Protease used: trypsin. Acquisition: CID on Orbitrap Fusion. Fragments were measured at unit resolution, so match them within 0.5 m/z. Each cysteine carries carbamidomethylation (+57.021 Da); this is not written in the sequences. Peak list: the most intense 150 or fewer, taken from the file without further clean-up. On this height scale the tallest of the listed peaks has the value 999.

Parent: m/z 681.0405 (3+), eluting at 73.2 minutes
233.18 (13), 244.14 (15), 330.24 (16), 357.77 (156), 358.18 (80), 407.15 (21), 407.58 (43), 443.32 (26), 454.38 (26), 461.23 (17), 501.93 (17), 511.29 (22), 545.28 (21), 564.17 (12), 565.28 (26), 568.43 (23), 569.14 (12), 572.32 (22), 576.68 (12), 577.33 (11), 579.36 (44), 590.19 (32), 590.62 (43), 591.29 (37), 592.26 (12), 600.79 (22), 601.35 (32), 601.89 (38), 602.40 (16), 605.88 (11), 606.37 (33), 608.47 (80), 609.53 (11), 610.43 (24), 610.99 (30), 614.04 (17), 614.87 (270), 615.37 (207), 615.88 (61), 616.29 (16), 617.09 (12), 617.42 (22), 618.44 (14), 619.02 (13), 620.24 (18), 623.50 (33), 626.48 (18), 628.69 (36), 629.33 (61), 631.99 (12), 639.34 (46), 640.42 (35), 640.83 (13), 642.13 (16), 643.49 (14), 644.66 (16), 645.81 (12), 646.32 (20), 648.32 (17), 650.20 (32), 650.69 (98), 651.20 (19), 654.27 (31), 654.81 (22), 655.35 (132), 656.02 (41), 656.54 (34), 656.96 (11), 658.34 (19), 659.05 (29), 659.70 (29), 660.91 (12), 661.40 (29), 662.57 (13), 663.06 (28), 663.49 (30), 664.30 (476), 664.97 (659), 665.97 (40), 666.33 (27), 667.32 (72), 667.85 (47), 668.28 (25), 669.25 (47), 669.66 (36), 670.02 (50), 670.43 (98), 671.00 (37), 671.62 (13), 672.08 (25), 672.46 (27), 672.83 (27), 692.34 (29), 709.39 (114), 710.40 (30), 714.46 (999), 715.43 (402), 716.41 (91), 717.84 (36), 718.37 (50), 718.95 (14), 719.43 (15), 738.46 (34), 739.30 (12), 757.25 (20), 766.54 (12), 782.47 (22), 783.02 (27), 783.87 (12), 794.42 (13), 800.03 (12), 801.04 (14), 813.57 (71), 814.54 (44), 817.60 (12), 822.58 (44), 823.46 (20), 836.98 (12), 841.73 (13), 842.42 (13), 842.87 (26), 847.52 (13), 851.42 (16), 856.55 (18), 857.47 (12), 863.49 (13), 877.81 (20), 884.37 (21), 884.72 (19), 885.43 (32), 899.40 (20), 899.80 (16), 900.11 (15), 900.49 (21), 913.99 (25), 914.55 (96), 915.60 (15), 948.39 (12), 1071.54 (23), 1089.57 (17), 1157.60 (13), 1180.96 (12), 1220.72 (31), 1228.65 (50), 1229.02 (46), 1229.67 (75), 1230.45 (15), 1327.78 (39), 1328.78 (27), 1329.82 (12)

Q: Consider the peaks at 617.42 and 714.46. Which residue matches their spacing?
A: The gap amounts to 97.04; the matching residue is proline (P) at residue mass 97.05.

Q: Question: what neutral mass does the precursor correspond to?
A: 2040.100 Da [(m/z − 1.00728) × 3].

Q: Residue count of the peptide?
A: 17 residues long.

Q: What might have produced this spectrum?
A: TLDLFKEYFAVPYPLPK
Estimated confidence: high, 99%
Close rivals: none in contention

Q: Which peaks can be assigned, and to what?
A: y6++ (357.77), b4+ (443.32), y4+ (454.38), b5-H2O+ (572.32), b9++ (579.36), b10++ (614.87), y5+ (617.42), b11-H2O++ (655.35), b11++ (664.30), y6+ (714.46), y6+ isotope (715.43), b6+ (718.37), y7+ (813.57), y7+ isotope (814.54), y15++ (913.99), b10+ (1228.65), b11+ (1327.78), b11+ isotope (1328.78)